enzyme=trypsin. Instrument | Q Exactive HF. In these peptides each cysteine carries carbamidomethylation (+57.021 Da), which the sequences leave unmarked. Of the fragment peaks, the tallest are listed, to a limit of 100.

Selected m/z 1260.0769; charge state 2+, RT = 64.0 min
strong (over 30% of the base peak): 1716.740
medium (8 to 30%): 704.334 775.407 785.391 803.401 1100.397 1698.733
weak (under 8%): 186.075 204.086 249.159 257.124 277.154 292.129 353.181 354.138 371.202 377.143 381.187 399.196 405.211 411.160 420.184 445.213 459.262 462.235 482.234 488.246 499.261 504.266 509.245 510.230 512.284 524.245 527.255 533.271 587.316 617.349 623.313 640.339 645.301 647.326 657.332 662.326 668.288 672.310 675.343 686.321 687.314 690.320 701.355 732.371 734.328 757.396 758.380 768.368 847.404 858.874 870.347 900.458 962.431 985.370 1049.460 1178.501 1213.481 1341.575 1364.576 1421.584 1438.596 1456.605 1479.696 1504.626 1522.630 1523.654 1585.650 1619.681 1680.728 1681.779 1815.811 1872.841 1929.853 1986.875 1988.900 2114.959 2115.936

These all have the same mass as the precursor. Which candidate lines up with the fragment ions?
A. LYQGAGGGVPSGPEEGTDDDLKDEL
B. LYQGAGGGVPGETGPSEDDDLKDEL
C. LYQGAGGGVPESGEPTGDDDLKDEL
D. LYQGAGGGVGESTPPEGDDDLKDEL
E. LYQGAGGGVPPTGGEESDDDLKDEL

Option E. Series b and y, matched ions: 21 for A, 22 for B, 21 for C, 19 for D and 24 for E.

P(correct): 0.99
Fragment annotation: y4 at 504.27; y5 at 617.35; y6 at 732.37; y7 at 847.40; y8 at 962.43; y9 at 1049.46; y10 at 1178.50; y12 at 1364.58; y13 at 1421.58; y14 at 1522.63; y15 at 1619.68; y16 at 1716.74; y16(2+) at 858.87; y17 at 1815.81; y18 at 1872.84; y19 at 1929.85; y20 at 1986.88; b2 at 277.15; b3 at 405.21; b4 at 462.24; b5 at 533.27; b8 at 704.33; b9 at 803.40; b10 at 900.46; y14-H2O at 1504.63; y16-H2O at 1698.73; b4-NH3 at 445.21; b8-H2O at 686.32; b8-NH3 at 687.31; b9-H2O at 785.39; a2 at 249.16; a9 at 775.41; int. QGA at 257.12; int. YQ at 292.13; int. PPTG at 353.18; int. YQGA at 420.18